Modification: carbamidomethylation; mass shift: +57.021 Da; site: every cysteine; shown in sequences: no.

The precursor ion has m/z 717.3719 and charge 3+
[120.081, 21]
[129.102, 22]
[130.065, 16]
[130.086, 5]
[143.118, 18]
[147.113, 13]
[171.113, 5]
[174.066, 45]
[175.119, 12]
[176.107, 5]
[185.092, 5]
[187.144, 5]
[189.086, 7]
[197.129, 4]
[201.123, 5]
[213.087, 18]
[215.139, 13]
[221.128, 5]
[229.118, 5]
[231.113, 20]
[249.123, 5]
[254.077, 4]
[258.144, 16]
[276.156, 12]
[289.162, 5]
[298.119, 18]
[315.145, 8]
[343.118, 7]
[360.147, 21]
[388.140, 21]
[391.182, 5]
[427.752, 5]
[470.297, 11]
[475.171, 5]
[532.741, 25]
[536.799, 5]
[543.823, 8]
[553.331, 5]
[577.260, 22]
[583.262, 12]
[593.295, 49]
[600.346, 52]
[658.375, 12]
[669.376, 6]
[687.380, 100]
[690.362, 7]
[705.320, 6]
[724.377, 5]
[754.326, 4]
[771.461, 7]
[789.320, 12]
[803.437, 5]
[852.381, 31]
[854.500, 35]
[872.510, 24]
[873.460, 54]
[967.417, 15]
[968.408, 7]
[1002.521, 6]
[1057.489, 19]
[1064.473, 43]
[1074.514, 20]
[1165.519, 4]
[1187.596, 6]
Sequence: STLKVELTITPDFQWDEK - 99%
Modified residues: none | Chemical formula: C98H152N22O32 | Mass error: -0.2 ppm | Intensity explained: 37% | Cleavages seen: 13 of 17 | Protein: U5 small nuclear ribonucleoprotein 200 kDa helicase (SNRNP200, O75643) | Location: 1196-1213 | Species: Homo sapiens | Neutral mass: 2149.094 Da | Order not fixed by the main ion series: S1-T2, L3-E6
Peak labels:
120.081  immonium F
129.102  y_1-H2O
130.086  y_1-NH3
147.113  y_1
189.086  b_2
258.144  y_2-H2O
276.156  y_2
391.182  y_3
427.752  b_8-H2O²⁺
470.297  internal-LKVE
532.741  y_8²⁺
543.823  b_10²⁺
577.260  y_4
583.262  y_9²⁺
658.375  b_6
705.320  y_5
771.461  b_7
789.320  internal-PDFQWD
852.381  y_6
854.500  b_8-H2O
872.510  b_8
967.417  y_7
1064.473  y_8
1165.519  y_9

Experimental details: The sample material stems from Homo sapiens. The protein sample was treated with trypsin for digestion. Fragmentation was carried out by HCD.